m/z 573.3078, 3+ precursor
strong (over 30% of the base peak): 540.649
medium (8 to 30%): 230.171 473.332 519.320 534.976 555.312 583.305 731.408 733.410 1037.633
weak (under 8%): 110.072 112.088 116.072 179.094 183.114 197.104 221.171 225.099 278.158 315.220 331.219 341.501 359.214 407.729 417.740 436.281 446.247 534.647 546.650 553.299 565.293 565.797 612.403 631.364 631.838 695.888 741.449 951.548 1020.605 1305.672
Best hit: [TMT6plex]-ESHPS[Phospho]LERPK[TMT6plex]
Probability: 0.99
Mods: a TMT 6/10/11-plex tag on the N-terminus, phosphorylation on S5 and a TMT 6/10/11-plex tag on K10; Explained intensity: 76%; Bonds covered: 6 of 9; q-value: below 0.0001; Source protein: Glutamate-rich protein 5 (Erich5, Q8K0S2); Species: Mus musculus
Fragment annotation: 473.332 [y2], 315.220 [y3²⁺], 436.281 [y5²⁺], 359.214 [b1], 446.247 [b2], 583.305 [b3], 612.403 [y3-NH3], 741.449 [y4-NH3], 1037.633 [y7-H3PO4], 519.320 [y7-H3PO4²⁺], 631.364 [y9-H3PO4²⁺], 565.293 [b3-H2O], 331.219 [a1], 555.312 [a3], 540.649 [p-H3PO4³⁺], 197.104 [internal SH-CO], 225.099 [internal SH], 110.072 [imm H], 112.088 [imm R-NH3], 230.171 [cleaved tag]

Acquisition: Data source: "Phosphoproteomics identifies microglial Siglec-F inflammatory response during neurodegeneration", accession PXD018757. The sample comes from Mus musculus. Experimental condition: method: TMT labelled, phosphopeptide enrichment, LC-MS/MS. Digestion of the proteins employed trypsin. Note that fragmentation was by HCD.